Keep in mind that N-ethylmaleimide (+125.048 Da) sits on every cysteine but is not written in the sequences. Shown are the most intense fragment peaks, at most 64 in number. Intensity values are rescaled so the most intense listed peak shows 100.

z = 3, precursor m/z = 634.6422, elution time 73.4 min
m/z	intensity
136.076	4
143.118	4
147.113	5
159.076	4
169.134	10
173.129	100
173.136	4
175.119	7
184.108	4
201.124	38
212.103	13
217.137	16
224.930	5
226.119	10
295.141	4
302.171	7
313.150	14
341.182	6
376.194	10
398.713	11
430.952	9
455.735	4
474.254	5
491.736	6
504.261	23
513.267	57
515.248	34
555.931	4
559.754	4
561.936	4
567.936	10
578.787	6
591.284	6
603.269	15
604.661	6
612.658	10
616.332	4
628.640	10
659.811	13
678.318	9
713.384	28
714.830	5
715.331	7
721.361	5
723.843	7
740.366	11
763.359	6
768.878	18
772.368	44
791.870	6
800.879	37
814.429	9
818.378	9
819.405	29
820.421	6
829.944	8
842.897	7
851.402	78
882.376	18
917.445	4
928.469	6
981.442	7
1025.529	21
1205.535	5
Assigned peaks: 175.12 y1 +R; 376.19 y4 +GSG; 591.28 y6 +SQ; 678.32 y7 +S; 882.38 y9 +GM[Oxidation]; 981.44 y10 +V; 559.75 y11++ +H; 1205.54 y12 +S; 603.27 y12++; 659.81 y13++ +L; 723.84 y14++ +Q; 772.37 y15++ +P; 800.88 y16++ +G; 851.40 y17++ +T; 567.94 y17+++; 201.12 b2 +SI; 302.17 b3 +T; 818.38 y9-CH4SO; 917.45 y10-CH4SO; 714.83 y14-H2O++; 715.33 y14-NH3++; 740.37 y15-CH4SO++; 763.36 y15-H2O++; 768.88 y16-CH4SO++; 791.87 y16-H2O++; 819.41 y17-CH4SO++; 842.90 y17-NH3++; 341.18 b4-H2O; 173.13 a2; 628.64 prec-H2O+++; 159.08 internal-TG; 226.12 internal-PQ
Plausible peptides: {"SITGPQLSHVGM[Oxidation]SSQGSGR": 0.99}
PTMs: oxidation on M12; Theoretical neutral mass: 1900.9061 Da; Cleavages seen: 13 of 18; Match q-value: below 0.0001; Protein: Ataxin-2 homolog (Atx2, Q8SWR8); Position in protein: 326-344; Protein's organism: Drosophila melanogaster; Measured neutral mass: 1900.905 Da; Stretches of unproven order: S1-I2, G11-M12, S14-Q15, G16-G18

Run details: Taxon: Drosophila melanogaster. The sample: strain: S2R+; material: cells; genotype: control knockdown (lacZ dsRNA). Enzyme: trypsin. Instrument = Q Exactive Plus; fragmentation = HCD.